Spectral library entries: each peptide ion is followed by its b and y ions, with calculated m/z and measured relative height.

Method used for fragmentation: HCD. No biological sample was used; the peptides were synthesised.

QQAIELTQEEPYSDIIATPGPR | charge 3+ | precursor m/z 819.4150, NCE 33
1. 175.1190 [87] (y1)
2. 426.2459 [72] (y4)
3. 527.2936 [49] (y5)
4. 598.3307 [82] (y6)
5. 711.4148 [100] (y7)
6. 824.4988 [23] (y8)
7. 939.5258 [18] (y9)
8. 1026.5579 [29] (y10)
9. 1286.6740 [94] (y12)

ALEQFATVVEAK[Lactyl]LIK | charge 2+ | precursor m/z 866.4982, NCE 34
1. 147.1128 [93] (y1)
2. 185.1284 [100] (b2)
3. 260.1969 [46] (y2)
4. 314.1711 [55] (b3)
5. 373.2809 [52] (y3)
6. 442.2296 [29] (b4)
7. 573.3970 [33] (y4)
8. 589.2980 [27] (b5)
9. 644.4341 [32] (y5)
10. 773.4767 [32] (y6)
11. 872.5452 [77] (y7)
12. 971.6136 [34] (y8)
13. 1072.6613 [65] (y9)
14. 1143.6984 [58] (y10)
15. 1290.7667 [29] (y11)

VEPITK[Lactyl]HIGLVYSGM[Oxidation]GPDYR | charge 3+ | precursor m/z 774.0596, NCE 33
1. 175.1190 [38] (y1)
2. 229.1183 [50] (b2)
3. 338.1823 [100] (y2)
4. 550.2620 [8] (y4)
5. 607.2834 [38] (y5)
6. 790.8799 [21] (y14++)
7. 811.3403 [42] (y7)
8. 898.3723 [55] (y8)
9. 990.5618 [9] (b8)
10. 1046.5303 [40] (y18++)
11. 1061.4357 [55] (y9)
12. 1160.5040 [17] (y10)
13. 1330.6096 [33] (y12)

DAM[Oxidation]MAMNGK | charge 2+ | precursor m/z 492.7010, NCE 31
1. 147.1128 [29] (y1)
2. 187.0713 [53] (b2)
3. 204.1343 [29] (y2)
4. 260.6310 [3] (y5++)
5. 318.1772 [61] (y3)
6. 326.1513 [3] (y6++)
7. 334.1067 [52] (b3)
8. 399.6690 [27] (y7++)
9. 449.2177 [45] (y4)
10. 465.1472 [9] (b4)
11. 520.2548 [82] (y5)
12. 536.1843 [5] (b5)
13. 651.2953 [100] (y6)
14. 667.2248 [1] (b6)
15. 798.3307 [26] (y7)
16. 838.2892 [1] (b8)

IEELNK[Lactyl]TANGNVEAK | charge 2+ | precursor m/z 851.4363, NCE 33
1. 147.1128 [22] (y1)
2. 218.1499 [34] (y2)
3. 243.1339 [91] (b2)
4. 347.1925 [20] (y3)
5. 372.1765 [70] (b3)
6. 446.2609 [11] (y4)
7. 485.2606 [10] (b4)
8. 552.2882 [5] (y10++)
9. 560.3038 [7] (y5)
10. 599.3035 [9] (b5)
11. 617.3253 [25] (y6)
12. 731.3682 [37] (y7)
13. 799.4196 [9] (b6)
14. 802.4053 [55] (y8)
15. 903.4531 [100] (y9)
16. 1085.5474 [8] (b9)
17. 1103.5691 [36] (y10)
18. 1217.6121 [38] (y11)
19. 1330.6962 [15] (y12)
20. 1459.7388 [9] (y13)